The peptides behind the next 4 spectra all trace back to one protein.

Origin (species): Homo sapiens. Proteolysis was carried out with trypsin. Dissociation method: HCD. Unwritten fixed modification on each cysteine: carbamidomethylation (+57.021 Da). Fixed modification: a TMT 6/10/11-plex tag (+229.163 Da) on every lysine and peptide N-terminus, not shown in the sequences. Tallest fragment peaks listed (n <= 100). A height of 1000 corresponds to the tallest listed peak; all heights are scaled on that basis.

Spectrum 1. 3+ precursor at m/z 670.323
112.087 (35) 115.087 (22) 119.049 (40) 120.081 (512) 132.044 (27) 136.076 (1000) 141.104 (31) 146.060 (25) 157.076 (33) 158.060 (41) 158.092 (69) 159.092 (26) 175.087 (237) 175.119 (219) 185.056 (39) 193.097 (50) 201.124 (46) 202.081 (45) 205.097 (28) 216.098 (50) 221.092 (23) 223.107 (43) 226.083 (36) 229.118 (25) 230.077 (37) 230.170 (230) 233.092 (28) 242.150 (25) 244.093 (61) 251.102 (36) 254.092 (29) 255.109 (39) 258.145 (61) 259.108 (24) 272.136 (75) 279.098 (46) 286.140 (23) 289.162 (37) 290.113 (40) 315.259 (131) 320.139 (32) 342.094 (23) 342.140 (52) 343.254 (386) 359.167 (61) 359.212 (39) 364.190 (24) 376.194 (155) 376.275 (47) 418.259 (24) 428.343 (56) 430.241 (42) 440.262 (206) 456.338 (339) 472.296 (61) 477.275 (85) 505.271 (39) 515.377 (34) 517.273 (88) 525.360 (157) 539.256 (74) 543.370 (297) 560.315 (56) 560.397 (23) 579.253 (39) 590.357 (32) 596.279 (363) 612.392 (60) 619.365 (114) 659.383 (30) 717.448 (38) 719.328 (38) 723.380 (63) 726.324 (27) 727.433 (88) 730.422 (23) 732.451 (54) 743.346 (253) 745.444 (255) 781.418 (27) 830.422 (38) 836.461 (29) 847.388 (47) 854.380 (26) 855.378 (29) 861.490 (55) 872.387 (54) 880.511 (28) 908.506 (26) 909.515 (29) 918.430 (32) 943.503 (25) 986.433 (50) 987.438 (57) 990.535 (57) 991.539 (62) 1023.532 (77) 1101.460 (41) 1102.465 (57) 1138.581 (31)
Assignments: 175.119 [y1]; 289.162 [y2]; 376.194 [y3]; 539.256 [y4]; 596.279 [y5]; 743.346 [y6]; 872.387 [y7]; 986.433 [y8]; 1101.460 [y9]; 343.254 [b1]; 456.338 [b2]; 543.370 [b3]; 745.444 [b4]; 908.506 [b5]; 1023.532 [b6]; 158.092 [y1-17]; 272.136 [y2-17]; 359.167 [y3-17]; 579.253 [y5-17]; 726.324 [y6-17]; 854.380 [y7-18]; 525.360 [b3-18]; 727.433 [b4-18]; 315.259 [a1]; 428.343 [a2]; 515.377 [a3]; 717.448 [a4]; 880.511 [a5]; 193.097 [internal-GY-28]; 201.124 [internal-IS]; 202.081 [internal-SN]; 205.097 [internal-FG]; 216.098 [internal-NE-28]; 221.092 [internal-GY]; 223.107 [internal-YS-28]; 226.083 [internal-NE-18]; 230.077 [internal-DN]; 233.092 [internal-YS-18]; 244.093 [internal-NE]; 251.102 [internal-YS]; 279.098 [internal-YD]; 290.113 [internal-SW(+15.99)]; 112.087 [Imm-R-17]; 120.081 [Imm-F]; 136.076 [Imm-Y]; 159.092 [Imm-W]; 230.170 [intact tag]; 909.515 [b5 isotope]; 987.438 [y8 isotope]
Matches:
1. LISW(+15.99)YDNEFGYSNR	good

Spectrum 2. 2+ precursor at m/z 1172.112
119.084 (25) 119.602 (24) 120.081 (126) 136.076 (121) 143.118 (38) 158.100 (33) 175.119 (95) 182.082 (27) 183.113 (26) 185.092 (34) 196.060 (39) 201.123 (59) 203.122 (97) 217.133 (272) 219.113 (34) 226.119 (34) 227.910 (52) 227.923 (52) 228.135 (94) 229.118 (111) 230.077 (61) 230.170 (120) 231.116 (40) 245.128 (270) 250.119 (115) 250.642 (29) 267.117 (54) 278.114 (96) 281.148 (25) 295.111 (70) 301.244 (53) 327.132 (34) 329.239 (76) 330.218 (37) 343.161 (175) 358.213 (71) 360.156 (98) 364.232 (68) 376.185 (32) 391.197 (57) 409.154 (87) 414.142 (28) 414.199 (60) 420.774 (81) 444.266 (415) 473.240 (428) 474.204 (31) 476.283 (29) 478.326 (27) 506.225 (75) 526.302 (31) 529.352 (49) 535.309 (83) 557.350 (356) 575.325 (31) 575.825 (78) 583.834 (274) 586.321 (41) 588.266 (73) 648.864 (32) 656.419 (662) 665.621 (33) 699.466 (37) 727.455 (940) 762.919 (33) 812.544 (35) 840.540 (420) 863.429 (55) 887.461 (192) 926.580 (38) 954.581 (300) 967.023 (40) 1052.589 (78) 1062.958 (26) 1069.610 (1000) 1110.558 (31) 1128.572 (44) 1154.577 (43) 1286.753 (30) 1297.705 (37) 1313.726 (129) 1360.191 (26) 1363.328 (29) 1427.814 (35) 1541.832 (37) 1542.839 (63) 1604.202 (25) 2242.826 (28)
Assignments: 182.082 [y1]; 281.148 [y2]; 329.239 [b1]; 444.266 [b2]; 557.350 [b3]; 656.419 [b4]; 727.455 [b5]; 840.540 [b6]; 954.581 [b7]; 1069.610 [b8]; 1313.726 [b10]; 1541.832 [b12]; 1052.589 [b8-17]; 301.244 [a1]; 529.352 [a3]; 699.466 [a5]; 812.544 [a6]; 201.123 [internal-DI-28]; 203.122 [internal-MV-28]; 217.133 [internal-PF-28]; 228.135 [internal-IN]; 229.118 [internal-DI]; 230.077 [internal-ND]; 231.116 [internal-MV]; 245.128 [internal-PF]; 250.119 [internal-NY-28]; 267.117 [internal-YM-28]; 278.114 [internal-NY]; 295.111 [internal-YM]; 327.132 [internal-NDP]; 343.161 [internal-IND]; 358.213 [internal-PFI]; 360.156 [internal-DPF]; 376.185 [internal-FID]; 391.197 [internal-LNY]; 409.154 [internal-NYM]; 414.199 [internal-AIND]; 473.240 [internal-DPFI]; 506.225 [internal-DLNY]; 586.321 [internal-PFIDL]; 120.081 [Imm-F]; 136.076 [Imm-Y]; 230.170 [intact tag]; 1542.839 [b12 isotope]
Matches:
1. VDIVAINDPFIDLNYMVY	firm

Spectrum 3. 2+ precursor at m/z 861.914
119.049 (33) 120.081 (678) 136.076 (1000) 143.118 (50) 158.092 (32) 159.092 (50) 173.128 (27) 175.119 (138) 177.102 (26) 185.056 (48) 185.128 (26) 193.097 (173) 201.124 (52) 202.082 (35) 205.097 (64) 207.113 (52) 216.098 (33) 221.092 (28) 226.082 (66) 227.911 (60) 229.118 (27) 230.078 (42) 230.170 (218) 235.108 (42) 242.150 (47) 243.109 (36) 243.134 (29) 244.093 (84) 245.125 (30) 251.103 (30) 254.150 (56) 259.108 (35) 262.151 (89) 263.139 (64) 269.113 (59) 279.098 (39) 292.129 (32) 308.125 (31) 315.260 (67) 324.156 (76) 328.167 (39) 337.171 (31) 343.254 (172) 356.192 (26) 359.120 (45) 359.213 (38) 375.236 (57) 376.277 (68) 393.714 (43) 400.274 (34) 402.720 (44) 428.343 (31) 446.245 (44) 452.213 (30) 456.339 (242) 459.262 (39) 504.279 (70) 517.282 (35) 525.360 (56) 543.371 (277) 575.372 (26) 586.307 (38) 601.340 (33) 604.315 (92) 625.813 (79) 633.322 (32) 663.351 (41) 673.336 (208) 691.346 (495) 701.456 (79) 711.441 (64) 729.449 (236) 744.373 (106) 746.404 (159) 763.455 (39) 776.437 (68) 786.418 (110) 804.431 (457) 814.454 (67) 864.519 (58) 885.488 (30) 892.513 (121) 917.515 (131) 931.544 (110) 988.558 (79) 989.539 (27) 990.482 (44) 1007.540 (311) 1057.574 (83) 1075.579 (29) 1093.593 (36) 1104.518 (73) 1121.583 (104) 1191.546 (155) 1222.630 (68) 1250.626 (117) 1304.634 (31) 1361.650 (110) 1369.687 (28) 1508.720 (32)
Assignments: 269.113 [y2]; 343.254 [b1]; 456.339 [b2]; 543.371 [b3]; 729.449 [b4]; 892.513 [b5]; 1007.540 [b6]; 1121.583 [b7]; 1250.626 [b8]; 251.103 [y2-18]; 308.125 [y3-18]; 525.360 [b3-18]; 711.441 [b4-18]; 315.260 [a1]; 428.343 [a2]; 701.456 [a4]; 864.519 [a5]; 1093.593 [a7]; 1222.630 [a8]; 359.120 [internal-DNE]; 120.081 [Imm-F]; 136.076 [Imm-Y]; 159.092 [Imm-W]; 230.170 [intact tag]
Matches:
1. LISWYDNEFGYS	firm

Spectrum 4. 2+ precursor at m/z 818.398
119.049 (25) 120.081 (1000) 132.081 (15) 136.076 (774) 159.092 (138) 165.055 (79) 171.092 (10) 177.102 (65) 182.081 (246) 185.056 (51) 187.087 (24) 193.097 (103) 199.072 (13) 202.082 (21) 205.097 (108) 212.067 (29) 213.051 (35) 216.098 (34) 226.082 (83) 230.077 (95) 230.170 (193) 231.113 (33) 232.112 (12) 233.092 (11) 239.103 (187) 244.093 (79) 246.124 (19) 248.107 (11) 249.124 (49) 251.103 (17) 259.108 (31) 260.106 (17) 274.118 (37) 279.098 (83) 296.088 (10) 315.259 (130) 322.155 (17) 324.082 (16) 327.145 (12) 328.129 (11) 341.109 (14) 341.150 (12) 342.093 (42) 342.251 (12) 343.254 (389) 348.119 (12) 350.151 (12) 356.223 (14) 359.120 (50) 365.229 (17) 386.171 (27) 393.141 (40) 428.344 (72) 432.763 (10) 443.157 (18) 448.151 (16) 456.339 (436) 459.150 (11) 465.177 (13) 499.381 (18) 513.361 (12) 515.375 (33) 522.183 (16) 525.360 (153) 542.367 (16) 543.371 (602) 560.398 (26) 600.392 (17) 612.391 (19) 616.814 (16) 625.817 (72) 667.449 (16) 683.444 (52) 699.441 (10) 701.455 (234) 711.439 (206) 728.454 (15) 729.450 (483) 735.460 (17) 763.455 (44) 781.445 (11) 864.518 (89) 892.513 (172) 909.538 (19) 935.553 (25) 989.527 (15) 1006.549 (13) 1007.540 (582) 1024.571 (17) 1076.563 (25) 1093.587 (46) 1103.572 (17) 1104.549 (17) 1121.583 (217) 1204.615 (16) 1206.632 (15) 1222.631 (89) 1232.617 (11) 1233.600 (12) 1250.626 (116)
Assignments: 182.081 [y1]; 239.103 [y2]; 386.171 [y3]; 343.254 [b1]; 456.339 [b2]; 543.371 [b3]; 729.450 [b4]; 892.513 [b5]; 1007.540 [b6]; 1121.583 [b7]; 1250.626 [b8]; 525.360 [b3-18]; 711.439 [b4-18]; 989.527 [b6-18]; 1103.572 [b7-18]; 1104.549 [b7-17]; 1232.617 [b8-18]; 1233.600 [b8-17]; 315.259 [a1]; 428.344 [a2]; 515.375 [a3]; 701.455 [a4]; 864.518 [a5]; 1093.587 [a7]; 1222.631 [a8]; 177.102 [internal-FG-28]; 202.082 [internal-DN-28]; 205.097 [internal-FG]; 216.098 [internal-NE-28]; 226.082 [internal-NE-18]; 230.077 [internal-DN]; 244.093 [internal-NE]; 246.124 [internal-SW-28]; 251.103 [internal-YD-28]; 274.118 [internal-SW]; 279.098 [internal-YD]; 322.155 [internal-WY-28]; 341.109 [internal-DNE-18]; 350.151 [internal-WY]; 359.120 [internal-DNE]; 393.141 [internal-YDN]; 465.177 [internal-WYD]; 522.183 [internal-YDNE]; 120.081 [Imm-F]; 136.076 [Imm-Y]; 159.092 [Imm-W]; 230.170 [intact tag]
Matches:
1. LISWYDNEFGY	firm

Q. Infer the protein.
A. Glyceraldehyde-3-phosphate dehydrogenase (GAPDH, P04406).

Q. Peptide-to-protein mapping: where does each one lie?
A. VDIVAINDPFIDLNYMVY (28-45), LISWYDNEFGY (310-320), LISWYDNEFGYS (310-321), LISWYDNEFGYSNR (310-323).

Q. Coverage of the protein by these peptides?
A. Residues covered: 32; residues in the protein: 335; coverage: 10%.